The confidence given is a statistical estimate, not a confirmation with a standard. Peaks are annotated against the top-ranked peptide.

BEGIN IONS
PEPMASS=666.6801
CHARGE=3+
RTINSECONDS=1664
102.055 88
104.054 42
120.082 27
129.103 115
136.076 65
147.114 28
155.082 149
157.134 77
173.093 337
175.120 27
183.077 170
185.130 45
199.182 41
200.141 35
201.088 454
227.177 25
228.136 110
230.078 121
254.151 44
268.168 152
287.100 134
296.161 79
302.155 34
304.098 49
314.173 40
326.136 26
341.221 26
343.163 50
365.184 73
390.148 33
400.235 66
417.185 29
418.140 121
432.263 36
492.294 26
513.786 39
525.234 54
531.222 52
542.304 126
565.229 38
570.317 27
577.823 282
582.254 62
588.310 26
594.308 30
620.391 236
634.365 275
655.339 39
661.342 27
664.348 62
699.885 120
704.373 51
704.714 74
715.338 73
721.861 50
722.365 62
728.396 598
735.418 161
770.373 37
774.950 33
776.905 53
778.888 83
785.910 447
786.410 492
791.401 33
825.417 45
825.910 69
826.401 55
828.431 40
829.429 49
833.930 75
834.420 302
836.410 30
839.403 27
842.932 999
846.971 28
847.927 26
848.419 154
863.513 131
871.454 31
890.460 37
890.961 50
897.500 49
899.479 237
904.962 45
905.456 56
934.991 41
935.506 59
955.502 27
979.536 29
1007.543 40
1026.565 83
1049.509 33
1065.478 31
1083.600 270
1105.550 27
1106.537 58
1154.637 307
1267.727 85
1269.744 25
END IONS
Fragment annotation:
  102.055 a1
  104.054 imm. M
  120.082 imm. F
  129.103 y1-H2O
  136.076 imm. Y
  147.114 y1
  157.134 AI-CO internal
  173.093 a2
  183.077 b2-H2O
  185.130 AI internal
  200.141 y3-NH3^2
  201.088 b2
  228.136 IN internal
  230.078 ND internal
  287.100 NDG internal
  296.161 b3-H2O
  302.155 GMI internal
  304.098 DGM internal
  314.173 b3
  343.163 IND internal
  417.185 DGMI internal
  418.140 NDGM internal
  432.263 y7^2
  525.234 b5-H2O
  542.304 y9^2
  577.823 y10^2
  582.254 b6-H2O
  620.391 y5
  634.365 y11^2
  699.885 y12^2
  728.396 y13^2
  735.418 y6
  776.905 y14-H2O^2
  785.910 y14^2
  786.410 y14^2+i
  833.930 y15-H2O^2
  834.420 y15-NH3^2
  839.403 b16-H2O^2
  842.932 y15^2
  863.513 y7
  890.961 y16-NH3^2
  899.479 y16^2
  934.991 y17^2
  1083.600 y9
  1154.637 y10
  1267.727 y11
Suggested sequence: EAINDGMIAGYKDGFLRK [99%]
Modifications: none | Formula: C88H140N24O27S | Monoisotopic mass: 1997.0040 Da | Error: +7.2 ppm | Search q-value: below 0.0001 | Protein: Fumarate hydratase (C3Y92_04755, A0A4P6HYZ6) | Location: 91-108 | Measured neutral mass: 1997.018 Da

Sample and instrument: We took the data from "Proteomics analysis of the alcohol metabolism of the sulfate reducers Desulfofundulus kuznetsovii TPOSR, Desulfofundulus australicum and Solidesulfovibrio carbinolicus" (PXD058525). The sample: material: cells; genotype: wild type; treatment: electron donor: methanol; dose: 20 mM; medium: sulfate basal medium with cobalt and vitamin B12; time: mid-exponential phase. The peptides come from proteins digested with trypsin. The instrument in this experiment was Orbitrap Exploris 480; ions were fragmented by HCD.